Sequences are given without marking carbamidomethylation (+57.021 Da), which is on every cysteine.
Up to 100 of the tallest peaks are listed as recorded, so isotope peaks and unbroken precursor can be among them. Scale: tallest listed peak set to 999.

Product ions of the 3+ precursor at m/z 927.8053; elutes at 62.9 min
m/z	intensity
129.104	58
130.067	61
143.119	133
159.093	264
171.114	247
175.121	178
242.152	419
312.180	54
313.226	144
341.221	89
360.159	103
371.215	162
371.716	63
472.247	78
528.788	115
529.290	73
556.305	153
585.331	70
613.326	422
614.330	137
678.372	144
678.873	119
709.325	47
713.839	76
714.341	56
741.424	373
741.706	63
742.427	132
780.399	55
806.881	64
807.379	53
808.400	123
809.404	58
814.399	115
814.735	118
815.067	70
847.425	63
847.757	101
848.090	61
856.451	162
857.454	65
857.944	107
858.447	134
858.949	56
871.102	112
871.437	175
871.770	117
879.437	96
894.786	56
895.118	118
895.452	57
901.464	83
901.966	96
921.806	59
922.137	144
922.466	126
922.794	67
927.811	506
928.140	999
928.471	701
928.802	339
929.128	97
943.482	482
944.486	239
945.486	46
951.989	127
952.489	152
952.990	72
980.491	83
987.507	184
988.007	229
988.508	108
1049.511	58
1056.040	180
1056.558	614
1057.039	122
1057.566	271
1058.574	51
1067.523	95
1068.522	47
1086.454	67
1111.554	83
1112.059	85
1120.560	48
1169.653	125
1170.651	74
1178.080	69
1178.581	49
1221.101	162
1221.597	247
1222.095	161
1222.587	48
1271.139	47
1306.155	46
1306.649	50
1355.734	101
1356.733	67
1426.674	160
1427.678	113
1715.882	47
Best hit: VAAVSDQHATSPFDWLLSDKGPFHR
Est. probability: 0.99
Mods: none
Theoretical neutral mass: 2780.3671 Da
Precursor mass error: +9.7 ppm
Source protein: BMP/retinoic acid-inducible neural-specific protein 3 (BRINP3, Q76B58)
Protein's organism: Homo sapiens
Stretches of unproven order: S5-Q7, P12-D14, P22-F23
Interpreted peaks: 143.12: a2; 159.09: imm(W); 171.11: b2; 175.12: y1; 242.15: b3; 312.18: y2; 313.23: a4; 341.22: b4; 360.16: PFD internal; 371.22: y6²⁺; 371.72: y6²⁺ iso1; 472.25: y8²⁺; 528.79: y9²⁺; 529.29: y9²⁺ iso1; 556.31: y4; 585.33: y10²⁺; 613.33: y5; 614.33: y5 iso1; 678.37: y11²⁺; 678.87: y11²⁺ iso1; 713.84: b14²⁺; 714.34: b14²⁺ iso1; 741.42: y6; 742.43: y6 iso1; 806.88: b15²⁺; 807.38: b15²⁺ iso1; 808.40: b8; 809.40: b8 iso1; 847.43: y22³⁺; 847.76: y22³⁺ iso1; 848.09: y22³⁺ iso2; 856.45: y7; 857.45: y7 iso1; 857.94: y14²⁺; 858.45: y14²⁺ iso1; 858.95: y14²⁺ iso2; 871.10: y23³⁺; 871.44: y23³⁺ iso1; 871.77: y23³⁺ iso2; 879.44: b9; 894.79: y24³⁺; 895.12: y24³⁺ iso1; 895.45: y24³⁺ iso2; 901.46: y15²⁺; 901.97: y15²⁺ iso1; 921.81: precursor-H2O³⁺; 922.14: precursor-NH3³⁺; 922.47: precursor-NH3³⁺ iso1; 922.79: precursor-NH3³⁺ iso2; 927.81: precursor³⁺; 928.14: precursor³⁺ iso1; 928.47: precursor³⁺ iso2; 928.80: precursor³⁺ iso3; 943.48: y8; 944.49: y8 iso1; 945.49: y8 iso2; 951.99: y16²⁺; 952.49: a10; 980.49: b10; 987.51: y17²⁺; 988.01: y17²⁺ iso1; 988.51: y17²⁺ iso2; 1049.51: b11-H2O; 1056.04: y18²⁺; 1067.52: b11; 1068.52: b11 iso1; 1111.55: y19-NH3²⁺; 1112.06: y19-NH3²⁺ iso1; 1169.65: y10; 1170.65: y10 iso1; 1221.10: y21²⁺; 1221.60: y21²⁺ iso1; 1222.10: y21²⁺ iso2; 1222.59: y21²⁺ iso3; 1306.16: y23²⁺; 1306.65: y23²⁺ iso1; 1355.73: y11; 1356.73: y11 iso1; 1426.67: b14; 1427.68: b14 iso1

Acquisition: The material is from Homo sapiens. Fragmentation | HCD.